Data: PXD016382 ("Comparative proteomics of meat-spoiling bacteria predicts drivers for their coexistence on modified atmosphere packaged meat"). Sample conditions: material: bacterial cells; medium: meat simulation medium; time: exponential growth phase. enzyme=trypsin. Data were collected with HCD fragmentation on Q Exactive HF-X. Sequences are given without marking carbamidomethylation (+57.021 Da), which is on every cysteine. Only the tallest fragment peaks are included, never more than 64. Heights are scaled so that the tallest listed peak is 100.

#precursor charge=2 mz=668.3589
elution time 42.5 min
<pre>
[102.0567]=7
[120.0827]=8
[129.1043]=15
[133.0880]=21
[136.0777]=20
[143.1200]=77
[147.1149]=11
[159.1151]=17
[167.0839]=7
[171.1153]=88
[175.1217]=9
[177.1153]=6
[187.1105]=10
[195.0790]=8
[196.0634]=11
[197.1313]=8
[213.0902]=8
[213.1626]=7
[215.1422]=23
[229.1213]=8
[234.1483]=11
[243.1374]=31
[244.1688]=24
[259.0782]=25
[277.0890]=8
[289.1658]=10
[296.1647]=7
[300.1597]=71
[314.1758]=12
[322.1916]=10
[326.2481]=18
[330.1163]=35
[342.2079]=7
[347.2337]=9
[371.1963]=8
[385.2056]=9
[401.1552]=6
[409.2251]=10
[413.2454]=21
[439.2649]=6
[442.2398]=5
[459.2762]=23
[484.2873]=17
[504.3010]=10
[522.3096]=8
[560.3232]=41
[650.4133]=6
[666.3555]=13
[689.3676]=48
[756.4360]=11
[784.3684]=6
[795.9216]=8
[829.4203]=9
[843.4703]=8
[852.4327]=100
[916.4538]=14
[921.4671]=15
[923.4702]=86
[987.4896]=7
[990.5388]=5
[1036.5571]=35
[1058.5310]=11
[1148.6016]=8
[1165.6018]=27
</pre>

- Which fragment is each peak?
  175.1217: y1, 289.1658: y2, 459.2762: y4, 560.3232: y5, 689.3676: y6, 852.4327: y7, 923.4702: y8, 1036.5571: y9, 1165.6018: y10, 171.1153: b2, 300.1597: b3, 413.2454: b4, 484.2873: b5, 916.4538: b9-H2O, 143.1200: a2, 215.1422: internal-EL-CO, 229.1213: internal-VE, 243.1374: internal-EL, 296.1647: internal-ELA-H2O, 314.1758: internal-ELA, 342.2079: internal-VEL, 102.0567: Imm-E, 136.0777: Imm-Y

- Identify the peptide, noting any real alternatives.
  AVELAYETGINR (confident)

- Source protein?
  Uncharacterized protein (CKN69_11225, A0A2R8A1H3, Carnobacterium divergens), residues 27 to 38.